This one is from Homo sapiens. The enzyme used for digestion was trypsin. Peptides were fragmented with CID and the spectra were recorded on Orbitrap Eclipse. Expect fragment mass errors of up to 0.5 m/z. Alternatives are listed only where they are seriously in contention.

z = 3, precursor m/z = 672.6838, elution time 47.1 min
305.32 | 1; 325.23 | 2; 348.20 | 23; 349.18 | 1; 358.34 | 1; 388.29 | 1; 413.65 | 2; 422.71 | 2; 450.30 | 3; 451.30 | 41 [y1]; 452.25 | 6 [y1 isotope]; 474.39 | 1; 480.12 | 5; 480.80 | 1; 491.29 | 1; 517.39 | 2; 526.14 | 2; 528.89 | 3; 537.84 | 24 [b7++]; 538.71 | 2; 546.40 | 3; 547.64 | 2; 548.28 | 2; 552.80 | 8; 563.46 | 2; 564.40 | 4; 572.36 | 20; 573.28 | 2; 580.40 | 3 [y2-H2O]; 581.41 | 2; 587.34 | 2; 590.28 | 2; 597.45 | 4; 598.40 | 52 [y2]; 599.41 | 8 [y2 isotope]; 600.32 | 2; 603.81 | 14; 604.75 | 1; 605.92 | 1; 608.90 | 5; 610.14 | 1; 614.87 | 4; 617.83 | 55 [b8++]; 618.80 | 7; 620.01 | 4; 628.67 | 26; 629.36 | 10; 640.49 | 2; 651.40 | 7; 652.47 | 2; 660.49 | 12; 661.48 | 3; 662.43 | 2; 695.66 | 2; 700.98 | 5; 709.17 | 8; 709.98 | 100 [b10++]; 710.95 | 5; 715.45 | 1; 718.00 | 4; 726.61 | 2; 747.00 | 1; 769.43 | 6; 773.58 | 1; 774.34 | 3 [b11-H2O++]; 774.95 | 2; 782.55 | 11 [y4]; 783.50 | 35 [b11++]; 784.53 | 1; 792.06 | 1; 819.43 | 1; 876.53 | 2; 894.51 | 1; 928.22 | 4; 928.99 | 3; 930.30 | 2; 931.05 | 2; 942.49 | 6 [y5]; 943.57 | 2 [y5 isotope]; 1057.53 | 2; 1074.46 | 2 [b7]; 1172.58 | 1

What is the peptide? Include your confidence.
1. [TMTpro]-VSHSEDDC[Carbamidomethyl]LAFK[TMTpro] (confidence 99%)

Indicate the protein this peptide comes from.
Complement C3 (C3, P01024), residues 1451 to 1462.

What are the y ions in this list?
y1, y2, y4 and y5.